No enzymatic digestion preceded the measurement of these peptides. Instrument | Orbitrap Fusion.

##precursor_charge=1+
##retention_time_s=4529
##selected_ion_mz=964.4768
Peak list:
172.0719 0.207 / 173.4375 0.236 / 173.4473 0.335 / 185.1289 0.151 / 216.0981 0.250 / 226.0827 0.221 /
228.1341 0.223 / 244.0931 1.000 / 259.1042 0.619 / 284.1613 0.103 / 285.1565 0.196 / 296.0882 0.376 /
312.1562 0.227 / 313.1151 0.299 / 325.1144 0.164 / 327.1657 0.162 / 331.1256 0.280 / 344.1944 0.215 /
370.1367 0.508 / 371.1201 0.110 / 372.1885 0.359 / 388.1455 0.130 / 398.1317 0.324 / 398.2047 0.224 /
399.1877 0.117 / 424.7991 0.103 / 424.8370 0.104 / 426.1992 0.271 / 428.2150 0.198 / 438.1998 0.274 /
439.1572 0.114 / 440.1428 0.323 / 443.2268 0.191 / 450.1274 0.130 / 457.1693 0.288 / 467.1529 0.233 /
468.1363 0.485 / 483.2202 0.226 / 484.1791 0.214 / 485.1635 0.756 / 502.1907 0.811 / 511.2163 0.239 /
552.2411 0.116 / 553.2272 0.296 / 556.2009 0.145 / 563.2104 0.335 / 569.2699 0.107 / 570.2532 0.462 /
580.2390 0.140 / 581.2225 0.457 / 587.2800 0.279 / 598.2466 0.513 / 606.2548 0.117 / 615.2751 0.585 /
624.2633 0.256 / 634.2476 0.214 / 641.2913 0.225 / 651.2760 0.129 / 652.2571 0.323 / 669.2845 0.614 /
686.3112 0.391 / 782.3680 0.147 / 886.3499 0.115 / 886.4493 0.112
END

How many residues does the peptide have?
Number of residues: 9.

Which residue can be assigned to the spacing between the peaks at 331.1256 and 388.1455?
Gap 57.0199: glycine (G), residue mass 57.0215.

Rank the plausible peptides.
1. NESGNIALF: 99%

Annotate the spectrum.
m/z 216.10: a2
m/z 244.09: b2
m/z 259.10: internal SGN
m/z 285.16: internal GNI
m/z 331.13: b3
m/z 370.14: b4-H2O
m/z 371.12: b4-NH3
m/z 372.19: internal SGNI
m/z 388.15: b4
m/z 484.18: b5-H2O
m/z 485.16: b5-NH3
m/z 502.19: b5
m/z 587.28: a6
m/z 598.25: b6-NH3
m/z 615.28: b6
m/z 669.28: b7-NH3
m/z 686.31: b7
m/z 782.37: b8-NH3

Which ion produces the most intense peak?
m/z: 244.0931 | Ion: b2 | Description: the first 2 residues (NE), charge 1+

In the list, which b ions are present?
b2, b3, b4, b5, b6 and b7.

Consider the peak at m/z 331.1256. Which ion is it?
m/z 331.1256: b3, the first 3 residues (NES), charge 1+.